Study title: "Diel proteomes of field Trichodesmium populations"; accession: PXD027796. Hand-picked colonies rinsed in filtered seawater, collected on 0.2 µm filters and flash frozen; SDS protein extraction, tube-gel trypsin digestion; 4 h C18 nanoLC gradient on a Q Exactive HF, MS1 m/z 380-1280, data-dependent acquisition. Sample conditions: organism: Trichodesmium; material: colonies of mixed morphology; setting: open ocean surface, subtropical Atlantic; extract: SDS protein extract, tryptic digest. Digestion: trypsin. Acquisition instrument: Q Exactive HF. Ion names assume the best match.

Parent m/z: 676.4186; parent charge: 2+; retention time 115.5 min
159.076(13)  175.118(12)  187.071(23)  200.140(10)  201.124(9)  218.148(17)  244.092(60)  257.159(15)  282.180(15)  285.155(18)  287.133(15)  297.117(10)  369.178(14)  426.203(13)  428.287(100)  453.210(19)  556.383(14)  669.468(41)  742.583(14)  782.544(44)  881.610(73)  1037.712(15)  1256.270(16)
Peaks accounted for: 218.148 y2 +AK; 428.287 y4 +PL; 556.383 y5 +K; 669.468 y6 +L; 782.544 y7 +L; 881.610 y8 +V; 1037.712 y10 +GV; 187.071 b2 +GE; 244.092 b3 +G; 200.140 y2-18; 201.124 y2-17; 297.117 b4-18; 453.210 b6-18; 159.076 a2; 282.180 internal-PLA; 285.155 internal-GAGV
Likeliest peptide: GEGAGVVLLKPLAK, high
Chemical formula: C62H110N16O17 | Error: -0.6 ppm | Matched intensity: 83% | Bonds covered: 9 of 13 | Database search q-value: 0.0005 | Precursor neutral mass: 1350.823 Da | Residues whose order the peaks leave open: G1-E2, G5-V6, P11-L12, A13-K14